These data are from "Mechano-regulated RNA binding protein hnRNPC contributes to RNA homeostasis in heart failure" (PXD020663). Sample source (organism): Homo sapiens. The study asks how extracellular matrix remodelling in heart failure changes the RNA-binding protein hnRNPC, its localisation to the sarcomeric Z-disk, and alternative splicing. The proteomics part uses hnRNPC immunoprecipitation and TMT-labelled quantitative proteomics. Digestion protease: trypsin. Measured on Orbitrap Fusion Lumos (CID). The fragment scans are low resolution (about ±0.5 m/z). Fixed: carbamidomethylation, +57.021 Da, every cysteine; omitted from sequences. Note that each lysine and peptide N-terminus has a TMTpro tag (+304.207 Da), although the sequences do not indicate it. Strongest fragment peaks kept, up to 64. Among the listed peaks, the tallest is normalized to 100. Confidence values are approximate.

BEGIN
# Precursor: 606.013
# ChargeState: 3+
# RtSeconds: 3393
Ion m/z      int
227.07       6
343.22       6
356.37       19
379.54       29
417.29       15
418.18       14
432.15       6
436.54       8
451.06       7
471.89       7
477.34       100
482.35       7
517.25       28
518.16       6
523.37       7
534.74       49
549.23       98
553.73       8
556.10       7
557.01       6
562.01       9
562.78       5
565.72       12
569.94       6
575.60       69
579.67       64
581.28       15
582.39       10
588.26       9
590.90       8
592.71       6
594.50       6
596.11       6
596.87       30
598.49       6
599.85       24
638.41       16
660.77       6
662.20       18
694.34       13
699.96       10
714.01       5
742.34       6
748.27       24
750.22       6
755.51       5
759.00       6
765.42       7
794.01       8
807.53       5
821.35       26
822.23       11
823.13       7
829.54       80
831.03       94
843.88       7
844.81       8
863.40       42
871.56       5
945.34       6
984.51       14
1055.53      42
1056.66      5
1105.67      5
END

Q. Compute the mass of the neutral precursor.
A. Evaluating 3 × (m/z − 1.00728) gives 1815.017 Da.

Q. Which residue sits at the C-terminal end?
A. The residue is arginine (R).

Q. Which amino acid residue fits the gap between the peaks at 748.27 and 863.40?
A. Delta = 115.13; match: aspartate (D) (residue mass 115.03).

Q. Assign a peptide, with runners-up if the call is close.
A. LSQDDLEIVRPAR (very strong)

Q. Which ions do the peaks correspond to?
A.
y3 343.22
y6 2+ 356.37
y8 2+ or a2 477.34
y9 2+ 534.74
b7 2+ 553.73
y5-NH3 581.28
y5 598.49
y6-NH3 694.34
y12 2+ 699.96
b4 748.27
b12 2+ 821.35
b5 863.40
b7 1105.67